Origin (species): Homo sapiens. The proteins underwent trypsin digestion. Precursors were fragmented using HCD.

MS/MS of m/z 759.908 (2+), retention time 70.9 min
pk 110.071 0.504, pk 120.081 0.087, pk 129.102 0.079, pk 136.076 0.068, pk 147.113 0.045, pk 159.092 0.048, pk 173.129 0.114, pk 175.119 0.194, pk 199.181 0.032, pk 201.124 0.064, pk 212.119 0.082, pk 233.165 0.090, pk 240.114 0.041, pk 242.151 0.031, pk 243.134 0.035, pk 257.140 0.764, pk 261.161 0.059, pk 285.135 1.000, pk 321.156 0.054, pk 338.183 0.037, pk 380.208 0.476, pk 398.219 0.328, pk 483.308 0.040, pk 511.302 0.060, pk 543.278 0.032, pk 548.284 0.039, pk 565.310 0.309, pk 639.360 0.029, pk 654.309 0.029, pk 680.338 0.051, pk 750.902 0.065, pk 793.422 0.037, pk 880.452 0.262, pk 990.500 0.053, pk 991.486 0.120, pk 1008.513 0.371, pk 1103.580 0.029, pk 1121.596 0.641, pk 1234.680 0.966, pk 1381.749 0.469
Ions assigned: 175.119 -> y1 +R, 338.183 -> y2 +Y, 565.310 -> y4 +NL, 680.338 -> y5 +D, 793.422 -> y6 +L, 880.452 -> y7 +S, 1008.513 -> y8 +Q, 1121.596 -> y9 +I, 1234.680 -> y10 +I, 1381.749 -> y11 +F, 285.135 -> b2 +HF, 398.219 -> b3 +I, 511.302 -> b4 +I, 639.360 -> b5 +Q, 321.156 -> y2-NH3, 548.284 -> y4-NH3, 990.500 -> y8-H2O, 991.486 -> y8-NH3, 1103.580 -> y9-H2O, 380.208 -> b3-H2O, 257.140 -> a2, 483.308 -> a4, 750.902 -> prec-H2O²⁺, 173.129 -> internal-SL-CO, 201.124 -> internal-SL, 233.165 -> internal-FI-CO, 242.151 -> internal-IQ, 261.161 -> internal-FI, 110.071 -> H immonium, 120.081 -> F immonium, 136.076 -> Y immonium
Match: HFIIQSLDNLYR
Probability correct: 0.99
Modifications: none | Theoretical neutral mass: 1517.7991 Da | Explained intensity: 95% | Protein match: Tyrosine-protein kinase Fes/Fps (FES, P07332) | Organism: Homo sapiens